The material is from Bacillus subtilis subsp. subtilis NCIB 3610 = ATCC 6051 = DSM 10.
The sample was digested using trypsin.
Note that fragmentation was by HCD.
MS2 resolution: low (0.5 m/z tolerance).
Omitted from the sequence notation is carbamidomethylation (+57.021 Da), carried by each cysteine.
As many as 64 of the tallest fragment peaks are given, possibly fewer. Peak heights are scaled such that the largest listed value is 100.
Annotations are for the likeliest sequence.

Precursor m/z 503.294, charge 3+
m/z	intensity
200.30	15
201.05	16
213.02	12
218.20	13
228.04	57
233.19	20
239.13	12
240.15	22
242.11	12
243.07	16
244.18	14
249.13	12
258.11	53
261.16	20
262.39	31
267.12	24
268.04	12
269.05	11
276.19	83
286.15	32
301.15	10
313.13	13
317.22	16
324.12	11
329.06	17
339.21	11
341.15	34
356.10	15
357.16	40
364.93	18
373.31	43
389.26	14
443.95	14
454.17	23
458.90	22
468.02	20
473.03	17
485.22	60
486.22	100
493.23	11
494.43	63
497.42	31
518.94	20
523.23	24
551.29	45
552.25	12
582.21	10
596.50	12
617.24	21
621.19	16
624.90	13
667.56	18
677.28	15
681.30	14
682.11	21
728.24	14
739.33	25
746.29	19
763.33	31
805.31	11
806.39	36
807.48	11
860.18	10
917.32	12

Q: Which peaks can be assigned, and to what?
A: y3 +GLK 317.22 | y4 +H 454.17 | y5 +Y 617.24 | y6²⁺ +K 373.31 | b3 +ALR 341.15 | b5 +PL 551.29 | b5²⁺ 276.19 | b7 +PD 763.33 | b10²⁺ +KYH 596.50 | b11²⁺ +G 624.90 | b12²⁺ +L 681.30 | y2-H2O 242.11 | y2-NH3 243.07 | b3-NH3 324.12 | a3 313.13 | p-H2O³⁺ 497.42 | b5 isotope 552.25

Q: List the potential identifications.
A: ALRPLPDKYHGLK
Match confidence: 90%

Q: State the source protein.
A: Lysine--tRNA ligase (lysS, P37477), residues 145 to 157.